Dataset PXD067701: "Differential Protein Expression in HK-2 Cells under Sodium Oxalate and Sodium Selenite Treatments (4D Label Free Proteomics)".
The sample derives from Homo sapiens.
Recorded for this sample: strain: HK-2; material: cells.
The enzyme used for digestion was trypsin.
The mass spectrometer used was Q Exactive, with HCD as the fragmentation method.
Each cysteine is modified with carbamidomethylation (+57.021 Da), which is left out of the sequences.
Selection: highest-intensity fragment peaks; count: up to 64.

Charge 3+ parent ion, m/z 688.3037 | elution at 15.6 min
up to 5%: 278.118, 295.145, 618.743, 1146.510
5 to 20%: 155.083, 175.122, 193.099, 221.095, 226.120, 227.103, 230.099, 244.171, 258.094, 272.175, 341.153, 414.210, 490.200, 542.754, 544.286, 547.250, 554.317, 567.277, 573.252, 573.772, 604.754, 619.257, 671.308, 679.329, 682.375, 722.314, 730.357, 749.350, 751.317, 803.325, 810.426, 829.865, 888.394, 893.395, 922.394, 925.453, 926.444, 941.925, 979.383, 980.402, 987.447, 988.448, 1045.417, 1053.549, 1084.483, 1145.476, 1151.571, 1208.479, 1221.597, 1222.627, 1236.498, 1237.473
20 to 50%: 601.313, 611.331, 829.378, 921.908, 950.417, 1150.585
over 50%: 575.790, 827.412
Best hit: YGGQCRPCPCPEGPGSQR
Probability: 99%
Other candidates: nothing close
Formula: C82H127N29O28S3
Explained intensity: 39%
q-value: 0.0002
Termini: one end was not made by the enzyme
Order not shown by the fragments: Q4-C5, P7-C8, P14-Q17
Peaks accounted for: 175.12 = y1+; 544.29 = y5+; 601.31 = y6+; 730.36 = y7+; 827.41 = y8+; 414.21 = y8++; 987.45 = y9+; 542.75 = y10++; 749.35 = y13++; 893.40 = y15++; 921.91 = y16++; 950.42 = y17++; 221.10 = b2+; 278.12 = b3+; 722.31 = b6+; 490.20 = b8++; 1236.50 = b10+; 618.74 = b10++; 193.10 = a2+; 341.15 = internal EGPG; 988.45 = y9+ iso1